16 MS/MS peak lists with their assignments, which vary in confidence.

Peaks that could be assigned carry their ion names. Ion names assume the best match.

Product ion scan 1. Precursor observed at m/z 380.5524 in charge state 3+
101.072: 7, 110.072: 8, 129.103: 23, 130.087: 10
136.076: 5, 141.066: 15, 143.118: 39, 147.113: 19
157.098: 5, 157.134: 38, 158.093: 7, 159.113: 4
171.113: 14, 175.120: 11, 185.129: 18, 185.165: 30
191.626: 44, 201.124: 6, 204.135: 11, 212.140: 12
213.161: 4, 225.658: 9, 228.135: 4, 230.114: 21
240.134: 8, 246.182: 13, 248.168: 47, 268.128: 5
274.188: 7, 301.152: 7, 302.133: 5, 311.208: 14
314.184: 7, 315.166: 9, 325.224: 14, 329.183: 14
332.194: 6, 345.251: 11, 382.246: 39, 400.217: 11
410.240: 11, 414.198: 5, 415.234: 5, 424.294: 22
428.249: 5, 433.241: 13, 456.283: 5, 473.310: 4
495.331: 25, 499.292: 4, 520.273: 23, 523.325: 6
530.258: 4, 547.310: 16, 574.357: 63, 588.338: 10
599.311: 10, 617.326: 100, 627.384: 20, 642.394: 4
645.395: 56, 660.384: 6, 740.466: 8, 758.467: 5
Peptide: not identified

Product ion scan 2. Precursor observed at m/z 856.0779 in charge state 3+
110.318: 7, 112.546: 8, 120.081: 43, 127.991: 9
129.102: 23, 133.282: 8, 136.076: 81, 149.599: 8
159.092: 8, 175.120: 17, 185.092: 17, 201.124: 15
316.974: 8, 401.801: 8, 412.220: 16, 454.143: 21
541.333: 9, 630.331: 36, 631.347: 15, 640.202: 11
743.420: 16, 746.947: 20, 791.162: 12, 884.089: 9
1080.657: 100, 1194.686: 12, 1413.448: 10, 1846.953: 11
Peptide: unassigned

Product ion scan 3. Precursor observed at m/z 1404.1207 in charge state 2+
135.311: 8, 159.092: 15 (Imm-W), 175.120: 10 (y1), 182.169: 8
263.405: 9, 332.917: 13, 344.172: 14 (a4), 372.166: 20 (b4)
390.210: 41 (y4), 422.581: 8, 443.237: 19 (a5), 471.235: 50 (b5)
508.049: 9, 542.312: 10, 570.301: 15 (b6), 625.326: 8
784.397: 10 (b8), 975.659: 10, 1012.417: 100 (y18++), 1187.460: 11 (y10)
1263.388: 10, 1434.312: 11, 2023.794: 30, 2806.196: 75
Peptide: GGAWVVVDPSINHC[Carbamidomethyl]GAVEMYC[Carbamidomethyl]DGSAR
Probability correct: 0.90
Modified residues: carbamidomethylation on C14 and carbamidomethylation on C21
Monoisotopic mass: 2806.2262 Da
Mass error: +0.2 ppm
Source protein: Acetyl-CoA carboxylase, putative (Tb08.10K10.720, Q57YR7)
Location: 1942-1967

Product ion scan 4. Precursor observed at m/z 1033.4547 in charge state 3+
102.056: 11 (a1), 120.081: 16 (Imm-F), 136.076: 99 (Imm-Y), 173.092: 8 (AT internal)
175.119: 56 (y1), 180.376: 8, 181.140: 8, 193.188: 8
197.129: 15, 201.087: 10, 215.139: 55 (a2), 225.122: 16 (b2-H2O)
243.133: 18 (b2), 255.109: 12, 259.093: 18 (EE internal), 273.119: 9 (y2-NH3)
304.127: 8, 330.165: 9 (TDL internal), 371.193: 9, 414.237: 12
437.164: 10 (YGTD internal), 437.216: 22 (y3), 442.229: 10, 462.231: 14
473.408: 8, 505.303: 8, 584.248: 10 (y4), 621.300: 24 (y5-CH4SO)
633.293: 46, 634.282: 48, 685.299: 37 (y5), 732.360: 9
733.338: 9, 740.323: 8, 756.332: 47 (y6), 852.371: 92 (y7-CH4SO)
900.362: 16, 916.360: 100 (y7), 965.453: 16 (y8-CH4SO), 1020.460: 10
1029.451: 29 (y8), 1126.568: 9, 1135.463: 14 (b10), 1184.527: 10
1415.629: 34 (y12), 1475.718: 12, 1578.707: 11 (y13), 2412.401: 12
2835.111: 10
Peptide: ELEEGSMMDLIQGSYGTDLLC[Carbamidomethyl]ATM[Oxidation]FDR
Probability correct: 0.90
Modified residues: carbamidomethylation on C21 and oxidation on M24
Monoisotopic mass: 3097.3389 Da
Mass error: +1.1 ppm
Source protein: Acetyl-CoA carboxylase, putative (Tb08.10K10.720, Q57YR7)
Location: 953-979

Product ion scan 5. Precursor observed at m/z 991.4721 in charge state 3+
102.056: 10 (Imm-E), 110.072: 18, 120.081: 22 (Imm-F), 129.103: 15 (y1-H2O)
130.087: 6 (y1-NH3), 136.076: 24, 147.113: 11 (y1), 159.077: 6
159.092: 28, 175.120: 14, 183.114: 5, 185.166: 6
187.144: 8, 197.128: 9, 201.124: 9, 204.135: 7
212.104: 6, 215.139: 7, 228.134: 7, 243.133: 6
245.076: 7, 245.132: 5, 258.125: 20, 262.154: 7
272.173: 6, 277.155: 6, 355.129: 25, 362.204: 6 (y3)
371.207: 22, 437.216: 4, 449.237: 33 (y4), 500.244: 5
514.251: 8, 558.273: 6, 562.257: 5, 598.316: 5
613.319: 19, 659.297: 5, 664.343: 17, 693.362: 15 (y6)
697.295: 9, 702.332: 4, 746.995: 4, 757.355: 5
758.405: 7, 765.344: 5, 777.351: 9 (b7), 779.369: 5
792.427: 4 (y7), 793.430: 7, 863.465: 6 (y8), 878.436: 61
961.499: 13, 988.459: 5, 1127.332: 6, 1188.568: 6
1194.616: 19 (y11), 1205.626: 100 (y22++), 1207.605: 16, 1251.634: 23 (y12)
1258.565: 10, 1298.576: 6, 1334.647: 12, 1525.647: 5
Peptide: QEASM[Oxidation]TILDEVTLNC[Carbamidomethyl]GPSFAVMLSSQK
Probability correct: 0.90
Modified residues: oxidation on M5 and carbamidomethylation on C15
Monoisotopic mass: 2971.3977 Da
Mass error: -1.1 ppm
Source protein: Kinesin-like protein (Tb10.61.1750, Q388B7)
Location: 61-87

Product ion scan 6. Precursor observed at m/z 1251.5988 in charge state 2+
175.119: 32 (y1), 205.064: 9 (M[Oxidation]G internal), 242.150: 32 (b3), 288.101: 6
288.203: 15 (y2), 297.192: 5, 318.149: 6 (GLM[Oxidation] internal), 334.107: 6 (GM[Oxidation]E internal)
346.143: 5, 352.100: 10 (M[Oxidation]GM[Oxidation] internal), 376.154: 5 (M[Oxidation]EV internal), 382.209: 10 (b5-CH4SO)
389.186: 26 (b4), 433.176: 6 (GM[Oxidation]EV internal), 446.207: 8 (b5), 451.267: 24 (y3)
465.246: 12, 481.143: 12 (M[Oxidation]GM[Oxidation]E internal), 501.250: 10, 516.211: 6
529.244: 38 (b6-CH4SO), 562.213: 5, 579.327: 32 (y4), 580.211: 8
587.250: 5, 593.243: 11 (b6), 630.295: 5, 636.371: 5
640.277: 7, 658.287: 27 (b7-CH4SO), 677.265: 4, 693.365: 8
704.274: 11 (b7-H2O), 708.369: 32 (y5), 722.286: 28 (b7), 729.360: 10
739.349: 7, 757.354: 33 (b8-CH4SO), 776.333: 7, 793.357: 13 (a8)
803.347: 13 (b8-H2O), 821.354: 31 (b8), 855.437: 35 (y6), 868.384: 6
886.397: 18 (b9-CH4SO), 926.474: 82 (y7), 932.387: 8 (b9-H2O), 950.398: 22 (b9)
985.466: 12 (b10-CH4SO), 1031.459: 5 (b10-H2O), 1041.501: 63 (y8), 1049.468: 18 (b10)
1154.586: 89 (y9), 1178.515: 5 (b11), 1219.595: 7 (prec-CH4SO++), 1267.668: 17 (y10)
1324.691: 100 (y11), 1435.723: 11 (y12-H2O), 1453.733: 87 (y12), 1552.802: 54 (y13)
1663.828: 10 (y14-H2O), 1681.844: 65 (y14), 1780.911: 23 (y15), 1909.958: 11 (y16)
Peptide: AGLM[Oxidation]GM[Oxidation]EVEVEGILDAFEQYLR
Probability correct: 0.99
Modified residues: oxidation on M4 and oxidation on M6
Monoisotopic mass: 2501.1818 Da
Mass error: +0.5 ppm
Source protein: Sodium stibogluconate resistance protein (Tb07.27E10.660, Q57ZF5)
Location: 197-218

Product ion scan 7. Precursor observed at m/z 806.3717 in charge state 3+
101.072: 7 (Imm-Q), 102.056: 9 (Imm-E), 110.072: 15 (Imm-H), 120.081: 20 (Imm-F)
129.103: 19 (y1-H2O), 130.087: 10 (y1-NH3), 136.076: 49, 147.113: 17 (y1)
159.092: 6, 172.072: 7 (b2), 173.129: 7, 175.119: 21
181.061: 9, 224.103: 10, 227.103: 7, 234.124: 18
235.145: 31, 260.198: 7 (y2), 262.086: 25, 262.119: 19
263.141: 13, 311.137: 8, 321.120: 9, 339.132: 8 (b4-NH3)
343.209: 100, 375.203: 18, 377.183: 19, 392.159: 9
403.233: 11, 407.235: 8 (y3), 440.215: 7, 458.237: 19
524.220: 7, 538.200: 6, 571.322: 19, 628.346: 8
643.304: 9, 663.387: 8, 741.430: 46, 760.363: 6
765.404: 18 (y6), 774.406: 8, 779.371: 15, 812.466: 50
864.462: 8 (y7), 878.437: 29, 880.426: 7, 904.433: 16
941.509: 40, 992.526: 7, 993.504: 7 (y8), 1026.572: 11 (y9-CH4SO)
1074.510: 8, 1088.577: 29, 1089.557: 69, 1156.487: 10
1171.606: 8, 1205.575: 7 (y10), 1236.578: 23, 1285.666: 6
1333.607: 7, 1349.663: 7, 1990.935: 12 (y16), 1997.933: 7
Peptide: NGPSAFQQHMNDPEVMNLM[Oxidation]LK
Probability correct: 0.80
Could also be: NGPSAFQQHMNDPEVM[Oxidation]NLMLK (prob. 0.10)
The doubt is over which residue is modified.
Source protein: STI1 domain-containing protein (Tb06.4F7.320, Q585Z8)
Location: 377-397

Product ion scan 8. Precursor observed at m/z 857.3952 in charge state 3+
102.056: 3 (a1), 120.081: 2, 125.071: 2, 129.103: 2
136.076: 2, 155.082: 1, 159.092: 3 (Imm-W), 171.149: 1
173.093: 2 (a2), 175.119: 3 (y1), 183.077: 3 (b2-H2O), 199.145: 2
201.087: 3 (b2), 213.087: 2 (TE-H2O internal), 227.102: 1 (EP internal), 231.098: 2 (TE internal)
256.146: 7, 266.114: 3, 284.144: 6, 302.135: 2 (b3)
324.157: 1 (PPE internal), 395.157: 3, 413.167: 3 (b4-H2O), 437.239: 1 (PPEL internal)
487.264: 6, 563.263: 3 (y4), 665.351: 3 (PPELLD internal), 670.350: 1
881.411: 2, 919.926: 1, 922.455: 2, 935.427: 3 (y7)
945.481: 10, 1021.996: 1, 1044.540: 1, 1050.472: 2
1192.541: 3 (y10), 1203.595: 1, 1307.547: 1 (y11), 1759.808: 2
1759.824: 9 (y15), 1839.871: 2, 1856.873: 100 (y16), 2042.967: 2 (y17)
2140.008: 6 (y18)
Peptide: EATEPWPPELLDAADKEDQMER
Probability correct: 0.99
Modified residues: none
Monoisotopic mass: 2569.1642 Da
Mass error: -0.2 ppm
Source protein: Acetyl-CoA carboxylase, putative (Tb08.10K10.720, Q57YR7)
Location: 742-763

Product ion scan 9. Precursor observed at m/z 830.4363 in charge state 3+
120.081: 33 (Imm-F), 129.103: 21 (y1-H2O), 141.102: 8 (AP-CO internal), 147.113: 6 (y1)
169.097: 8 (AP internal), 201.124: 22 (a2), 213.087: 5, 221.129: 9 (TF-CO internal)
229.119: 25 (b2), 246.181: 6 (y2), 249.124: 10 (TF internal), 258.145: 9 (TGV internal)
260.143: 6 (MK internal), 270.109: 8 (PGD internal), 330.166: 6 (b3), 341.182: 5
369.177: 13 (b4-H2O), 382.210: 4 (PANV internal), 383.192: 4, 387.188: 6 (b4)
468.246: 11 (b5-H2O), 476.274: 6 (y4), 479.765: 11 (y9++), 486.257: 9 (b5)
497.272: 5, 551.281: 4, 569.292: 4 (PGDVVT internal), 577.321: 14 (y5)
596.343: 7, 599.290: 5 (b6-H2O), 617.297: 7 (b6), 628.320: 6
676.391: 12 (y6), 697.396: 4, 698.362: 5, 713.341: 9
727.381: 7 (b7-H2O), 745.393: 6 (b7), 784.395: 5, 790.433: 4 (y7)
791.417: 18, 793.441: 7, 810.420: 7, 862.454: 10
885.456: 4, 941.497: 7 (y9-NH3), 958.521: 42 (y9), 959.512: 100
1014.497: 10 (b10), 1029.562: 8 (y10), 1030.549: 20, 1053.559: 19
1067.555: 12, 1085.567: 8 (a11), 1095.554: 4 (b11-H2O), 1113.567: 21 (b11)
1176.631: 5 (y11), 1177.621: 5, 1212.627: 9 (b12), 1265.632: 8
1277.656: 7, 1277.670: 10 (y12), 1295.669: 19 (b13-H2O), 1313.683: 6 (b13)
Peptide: VETGVMKPGDVVTFAPANVTTEVK
Probability correct: 0.99
Modified residues: none
Monoisotopic mass: 2488.2883 Da
Mass error: -0.5 ppm

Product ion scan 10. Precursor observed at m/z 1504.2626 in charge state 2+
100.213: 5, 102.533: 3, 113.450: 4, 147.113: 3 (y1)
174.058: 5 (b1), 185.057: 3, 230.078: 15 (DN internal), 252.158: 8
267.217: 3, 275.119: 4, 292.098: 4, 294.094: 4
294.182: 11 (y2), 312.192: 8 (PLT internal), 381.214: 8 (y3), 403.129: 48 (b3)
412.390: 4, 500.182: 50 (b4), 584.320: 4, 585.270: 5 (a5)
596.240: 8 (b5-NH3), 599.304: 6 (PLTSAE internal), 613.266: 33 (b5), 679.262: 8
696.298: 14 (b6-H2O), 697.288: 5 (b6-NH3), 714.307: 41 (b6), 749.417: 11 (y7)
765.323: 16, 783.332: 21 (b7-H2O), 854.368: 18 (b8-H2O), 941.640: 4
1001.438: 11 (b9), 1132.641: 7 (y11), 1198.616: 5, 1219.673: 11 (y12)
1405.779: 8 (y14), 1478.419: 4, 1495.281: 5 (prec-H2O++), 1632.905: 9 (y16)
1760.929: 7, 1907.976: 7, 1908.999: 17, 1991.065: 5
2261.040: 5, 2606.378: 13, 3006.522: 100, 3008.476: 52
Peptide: [Acetyl]-MDNPLTSAEVFQLNSVSGGLRPGTISFK
Probability correct: 0.99
Modified residues: acetylation on the N-terminus
Monoisotopic mass: 3006.5121 Da
Mass error: -0.5 ppm
Source protein: Clathrin heavy chain (Tb10.70.0830, Q38B01)
Location: 1-28

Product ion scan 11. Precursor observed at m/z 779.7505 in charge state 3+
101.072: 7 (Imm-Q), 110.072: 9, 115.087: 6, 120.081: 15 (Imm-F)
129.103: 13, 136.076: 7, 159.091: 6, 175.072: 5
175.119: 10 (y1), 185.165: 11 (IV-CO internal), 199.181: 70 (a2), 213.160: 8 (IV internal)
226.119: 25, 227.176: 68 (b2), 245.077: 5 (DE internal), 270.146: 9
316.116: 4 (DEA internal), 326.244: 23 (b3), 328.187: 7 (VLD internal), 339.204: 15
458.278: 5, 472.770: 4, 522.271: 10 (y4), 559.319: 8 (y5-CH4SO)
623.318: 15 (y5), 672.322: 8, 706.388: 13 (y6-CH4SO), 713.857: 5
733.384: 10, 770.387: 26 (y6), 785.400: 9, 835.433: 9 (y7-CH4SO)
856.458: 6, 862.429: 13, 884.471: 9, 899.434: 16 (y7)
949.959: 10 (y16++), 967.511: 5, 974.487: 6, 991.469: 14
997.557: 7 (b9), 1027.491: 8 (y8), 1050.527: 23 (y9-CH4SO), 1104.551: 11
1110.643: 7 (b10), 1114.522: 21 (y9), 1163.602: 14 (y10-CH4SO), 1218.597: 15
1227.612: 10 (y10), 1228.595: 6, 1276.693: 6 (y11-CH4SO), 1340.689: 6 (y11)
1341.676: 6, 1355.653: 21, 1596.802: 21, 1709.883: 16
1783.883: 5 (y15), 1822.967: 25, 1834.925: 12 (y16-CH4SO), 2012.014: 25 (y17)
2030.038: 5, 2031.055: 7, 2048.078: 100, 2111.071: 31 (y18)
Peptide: IIVLDEADKLLSQEFTSLM[Oxidation]R
Probability correct: 0.99
Modified residues: oxidation on M19
Monoisotopic mass: 2336.2297 Da
Mass error: -0.0 ppm
Source protein: Probable eukaryotic initiation factor 4A (Tb10.70.3290, Q38BK1)
Location: 177-196

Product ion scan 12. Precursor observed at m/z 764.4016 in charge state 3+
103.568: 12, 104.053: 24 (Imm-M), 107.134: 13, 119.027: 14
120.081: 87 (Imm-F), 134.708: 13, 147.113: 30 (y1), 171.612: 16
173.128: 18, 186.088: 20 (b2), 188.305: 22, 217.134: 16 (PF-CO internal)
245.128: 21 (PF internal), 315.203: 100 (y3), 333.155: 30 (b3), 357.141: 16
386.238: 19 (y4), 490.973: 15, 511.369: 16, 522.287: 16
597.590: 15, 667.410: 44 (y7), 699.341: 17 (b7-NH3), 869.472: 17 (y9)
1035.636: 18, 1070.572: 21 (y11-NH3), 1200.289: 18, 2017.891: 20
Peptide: NAFVNVALPFMAFSDPIAAPAK
Probability correct: 0.90
Modified residues: none
Monoisotopic mass: 2290.1820 Da
Mass error: +0.4 ppm
Source protein: Ubiquitin-activating enzyme E1, putative (Tb08.26A17.680, Q57XC5)
Location: 922-943

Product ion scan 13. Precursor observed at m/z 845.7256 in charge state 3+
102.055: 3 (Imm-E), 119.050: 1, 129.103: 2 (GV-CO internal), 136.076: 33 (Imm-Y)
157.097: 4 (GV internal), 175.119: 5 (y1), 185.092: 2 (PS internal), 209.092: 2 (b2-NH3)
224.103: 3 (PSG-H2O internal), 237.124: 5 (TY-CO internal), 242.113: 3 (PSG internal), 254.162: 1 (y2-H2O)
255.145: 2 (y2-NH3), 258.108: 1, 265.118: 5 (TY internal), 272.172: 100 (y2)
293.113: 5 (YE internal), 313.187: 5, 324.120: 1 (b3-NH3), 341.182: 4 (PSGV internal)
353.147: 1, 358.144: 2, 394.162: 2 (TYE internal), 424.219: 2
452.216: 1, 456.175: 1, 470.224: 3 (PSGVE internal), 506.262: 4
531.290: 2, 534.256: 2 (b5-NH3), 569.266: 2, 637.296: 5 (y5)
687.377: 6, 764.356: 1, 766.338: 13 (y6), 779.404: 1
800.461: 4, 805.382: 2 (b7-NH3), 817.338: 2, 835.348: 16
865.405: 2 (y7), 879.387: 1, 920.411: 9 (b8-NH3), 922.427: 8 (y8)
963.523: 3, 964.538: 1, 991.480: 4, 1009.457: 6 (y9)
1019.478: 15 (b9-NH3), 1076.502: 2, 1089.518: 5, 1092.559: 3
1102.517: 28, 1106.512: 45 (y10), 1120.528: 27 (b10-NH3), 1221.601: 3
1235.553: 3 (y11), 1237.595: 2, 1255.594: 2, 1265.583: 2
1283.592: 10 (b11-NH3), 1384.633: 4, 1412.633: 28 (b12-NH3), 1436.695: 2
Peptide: QPDPIDRDVTYEPSGVESYDPR
Probability correct: 0.90
Modified residues: none
Monoisotopic mass: 2534.1561 Da
Mass error: -0.5 ppm
Source protein: Acetyl-CoA carboxylase, putative (Tb08.10K10.720, Q57YR7)
Location: 1773-1794

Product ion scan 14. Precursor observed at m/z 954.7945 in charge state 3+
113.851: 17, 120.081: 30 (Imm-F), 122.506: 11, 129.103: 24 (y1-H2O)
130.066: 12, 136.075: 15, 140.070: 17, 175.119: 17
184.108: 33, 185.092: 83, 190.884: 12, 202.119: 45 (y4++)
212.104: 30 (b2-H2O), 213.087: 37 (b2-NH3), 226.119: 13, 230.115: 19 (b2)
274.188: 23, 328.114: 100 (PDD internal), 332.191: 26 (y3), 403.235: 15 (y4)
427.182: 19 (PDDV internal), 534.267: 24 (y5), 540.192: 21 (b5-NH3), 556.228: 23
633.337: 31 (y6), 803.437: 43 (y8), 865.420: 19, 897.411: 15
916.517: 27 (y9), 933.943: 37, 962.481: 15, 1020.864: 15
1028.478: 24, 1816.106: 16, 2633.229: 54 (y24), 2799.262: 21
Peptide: QTPDDVEIVEGEFDDKEIAVVMAQGK
Probability correct: 0.90
Modified residues: none
Monoisotopic mass: 2861.3641 Da
Mass error: -0.8 ppm
Source protein: Nascent polypeptide associated complex subunit, putative (Tb09.211.0120, Q38EE8)
Location: 134-159

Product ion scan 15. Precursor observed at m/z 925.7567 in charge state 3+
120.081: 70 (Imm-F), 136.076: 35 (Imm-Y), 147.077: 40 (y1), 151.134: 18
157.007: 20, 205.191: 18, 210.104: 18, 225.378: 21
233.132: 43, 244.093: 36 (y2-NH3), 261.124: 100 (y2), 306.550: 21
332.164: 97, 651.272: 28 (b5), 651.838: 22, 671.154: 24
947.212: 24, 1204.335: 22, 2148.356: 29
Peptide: FEM[Oxidation]QVQELTDIATQLNQSQYMNQ
Probability correct: 0.55

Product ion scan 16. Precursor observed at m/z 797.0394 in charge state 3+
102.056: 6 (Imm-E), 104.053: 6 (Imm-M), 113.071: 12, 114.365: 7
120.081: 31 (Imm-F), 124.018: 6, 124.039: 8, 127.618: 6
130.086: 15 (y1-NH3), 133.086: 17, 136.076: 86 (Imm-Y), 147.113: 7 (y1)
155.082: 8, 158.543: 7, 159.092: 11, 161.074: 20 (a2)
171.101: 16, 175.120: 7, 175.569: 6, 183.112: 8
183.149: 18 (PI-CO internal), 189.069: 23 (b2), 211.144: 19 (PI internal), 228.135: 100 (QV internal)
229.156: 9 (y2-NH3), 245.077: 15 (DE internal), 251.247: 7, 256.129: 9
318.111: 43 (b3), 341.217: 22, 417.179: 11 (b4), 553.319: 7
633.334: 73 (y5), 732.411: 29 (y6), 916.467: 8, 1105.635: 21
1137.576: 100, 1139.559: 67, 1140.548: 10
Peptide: GMEVLFM[Oxidation]TDPIDEYVMQQVK
Probability correct: 0.90
Modified residues: oxidation on M7
Monoisotopic mass: 2388.1051 Da
Mass error: -3.7 ppm
Source protein: Heat shock protein 83 (HSP83, P12861)
Location: 490-509

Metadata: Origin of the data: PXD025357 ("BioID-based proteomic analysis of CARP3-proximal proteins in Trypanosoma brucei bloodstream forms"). Species of origin: Trypanosoma brucei. Digested with trypsin. The mass spectrometer used for acquisition was Q Exactive. Note that fragments of known charge are reported as if singly charged.